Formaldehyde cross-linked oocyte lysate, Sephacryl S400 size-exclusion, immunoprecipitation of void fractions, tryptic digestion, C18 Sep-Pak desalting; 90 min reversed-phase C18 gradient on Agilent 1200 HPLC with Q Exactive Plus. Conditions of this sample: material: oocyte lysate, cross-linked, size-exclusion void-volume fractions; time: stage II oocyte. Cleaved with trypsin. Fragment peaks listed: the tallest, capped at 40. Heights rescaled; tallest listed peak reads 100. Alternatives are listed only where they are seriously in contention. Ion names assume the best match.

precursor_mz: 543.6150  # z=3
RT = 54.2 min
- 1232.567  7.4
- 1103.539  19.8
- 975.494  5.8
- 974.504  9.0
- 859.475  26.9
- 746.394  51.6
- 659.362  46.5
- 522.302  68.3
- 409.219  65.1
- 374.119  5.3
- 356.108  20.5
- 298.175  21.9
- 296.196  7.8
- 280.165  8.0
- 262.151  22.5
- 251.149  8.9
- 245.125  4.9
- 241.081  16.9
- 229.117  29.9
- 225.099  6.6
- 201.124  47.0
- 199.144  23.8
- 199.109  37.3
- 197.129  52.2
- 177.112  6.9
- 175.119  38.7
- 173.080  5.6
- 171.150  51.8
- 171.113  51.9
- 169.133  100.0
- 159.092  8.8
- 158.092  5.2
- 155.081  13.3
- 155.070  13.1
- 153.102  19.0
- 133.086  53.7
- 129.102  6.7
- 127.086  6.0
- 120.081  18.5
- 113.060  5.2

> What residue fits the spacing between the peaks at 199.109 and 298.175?
The gap comes to 99.066. The residue that fits is valine (V), residue mass 99.068.

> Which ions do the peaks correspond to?
175.119 is y1 +R; 262.151 is y2 +S; 409.219 is y3 +F; 522.302 is y4 +L; 659.362 is y5 +H; 746.394 is y6 +S; 859.475 is y7 +L; 974.504 is y8 +D; 1103.539 is y9 +E; 199.109 is b2 +TP; 298.175 is b3 +V; 158.092 is y1-NH3; 245.125 is y2-NH3; 280.165 is b3-H2O; 171.113 is a2; 169.133 is internal-PV-CO; 171.150 is internal-VV-CO; 197.129 is internal-PV; 199.144 is internal-VV; 201.124 is internal-LS; 225.099 is internal-SH; 229.117 is internal-VE; 251.149 is internal-HL; 296.196 is internal-PVV; 356.108 is internal-EED-H2O; 374.119 is internal-EED; 120.081 is F immonium

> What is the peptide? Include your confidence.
{"TPVVEEDLSHLFSR": "confident"}

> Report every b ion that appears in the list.
b2 and b3.

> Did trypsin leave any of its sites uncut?
None.

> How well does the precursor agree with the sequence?
The calculated m/z comes out at 543.6141, for an error of +1.6 ppm.